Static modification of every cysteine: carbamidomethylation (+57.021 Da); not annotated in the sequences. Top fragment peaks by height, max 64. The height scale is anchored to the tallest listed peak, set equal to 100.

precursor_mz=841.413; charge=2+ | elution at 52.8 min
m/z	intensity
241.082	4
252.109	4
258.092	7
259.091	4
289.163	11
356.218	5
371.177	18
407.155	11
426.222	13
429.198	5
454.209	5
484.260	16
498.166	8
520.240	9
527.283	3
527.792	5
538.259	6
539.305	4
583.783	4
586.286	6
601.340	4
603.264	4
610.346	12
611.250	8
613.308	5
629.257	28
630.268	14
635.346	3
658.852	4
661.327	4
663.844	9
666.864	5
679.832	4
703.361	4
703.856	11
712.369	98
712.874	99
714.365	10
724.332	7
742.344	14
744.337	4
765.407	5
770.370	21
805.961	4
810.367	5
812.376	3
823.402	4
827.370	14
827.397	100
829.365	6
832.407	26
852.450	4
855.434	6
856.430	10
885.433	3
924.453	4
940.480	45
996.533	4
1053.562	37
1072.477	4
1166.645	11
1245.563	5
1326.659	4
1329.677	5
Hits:
1. EEPCILLGCALHNR (confidence 0.99)
Mods: only the fixed ones
Observed mass: 1680.811 Da
Order not fixed by the main ion series: N13-R14
Ion assignments: 827.40 = y7, 712.87 = y12 2+ iso1, 712.37 = y12 2+, 940.48 = y8, 1053.56 = y9, 629.26 = b5, 832.41 = precursor-H2O 2+, 770.37 = y6, 371.18 = int(PCI), 484.26 = int(PCIL), 742.34 = b6, 426.22 = y3, 610.35 = y5, 703.86 = y12-NH3 2+, 289.16 = y2, 1166.65 = y10, 663.84 = y11 2+, 611.25 = b5-H2O, 498.17 = b4-H2O, 724.33 = b6-H2O, 258.09 = int(PC), 855.43 = b7, 810.37 = y7-NH3, 259.09 = b2, 539.31 = y4, 1326.66 = y11, 252.11 = int(HN), 241.08 = b2-H2O, 1072.48 = b9, 527.28 = y9 2+

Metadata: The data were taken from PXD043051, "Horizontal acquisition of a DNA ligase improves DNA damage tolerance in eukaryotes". This one is from Adineta vaga. Conditions of this sample: material: whole animal soluble protein extract. Digestion enzyme: trypsin. Instrument | timsTOF Pro.